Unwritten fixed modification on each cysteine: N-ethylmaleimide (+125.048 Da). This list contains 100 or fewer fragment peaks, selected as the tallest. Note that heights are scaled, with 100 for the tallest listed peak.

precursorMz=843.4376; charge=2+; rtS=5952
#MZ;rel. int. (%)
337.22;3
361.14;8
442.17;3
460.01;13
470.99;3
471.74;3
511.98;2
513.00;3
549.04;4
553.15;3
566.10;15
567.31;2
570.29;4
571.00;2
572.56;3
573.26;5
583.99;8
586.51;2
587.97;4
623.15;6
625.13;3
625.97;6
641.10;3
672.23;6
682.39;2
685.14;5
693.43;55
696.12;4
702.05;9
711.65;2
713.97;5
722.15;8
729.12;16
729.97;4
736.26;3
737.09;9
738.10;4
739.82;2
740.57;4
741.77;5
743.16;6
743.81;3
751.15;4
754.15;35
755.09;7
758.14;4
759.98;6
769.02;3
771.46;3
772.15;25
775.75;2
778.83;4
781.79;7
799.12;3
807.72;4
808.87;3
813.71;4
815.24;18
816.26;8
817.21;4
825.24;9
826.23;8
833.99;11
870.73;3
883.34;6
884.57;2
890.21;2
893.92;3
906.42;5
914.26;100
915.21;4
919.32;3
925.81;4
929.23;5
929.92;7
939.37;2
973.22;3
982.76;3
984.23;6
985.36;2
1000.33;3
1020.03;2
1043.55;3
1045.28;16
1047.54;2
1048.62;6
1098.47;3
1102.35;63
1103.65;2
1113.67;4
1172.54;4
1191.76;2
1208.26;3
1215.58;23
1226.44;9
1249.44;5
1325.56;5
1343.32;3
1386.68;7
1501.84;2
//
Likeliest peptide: ALGTQLGMPDEIVWR - 99%
Modified residues: none
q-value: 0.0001
Neutral mass: 1684.861 Da
Order not shown by the fragments: A1-Q5, P9-D10, W14-R15
Peak identities:
361.14: y2
460.01: y3
470.99: b5
566.10: b6-H2O
573.26: y4
583.99: b6
623.15: b7-H2O
641.10: b7
685.14: y5-NH3
702.05: y5
754.15: b8-H2O
772.15: b8
833.99: parent-H2O^2
914.26: y7
915.21: y7 iso1
984.23: b10
985.36: b10 iso1
1045.28: y8
1102.35: y9
1215.58: y10
1226.44: b12

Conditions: Protease: trypsin. The instrument was Orbitrap Fusion Lumos, and the fragmentation method was CID. Fragment tolerance: 0.5 m/z.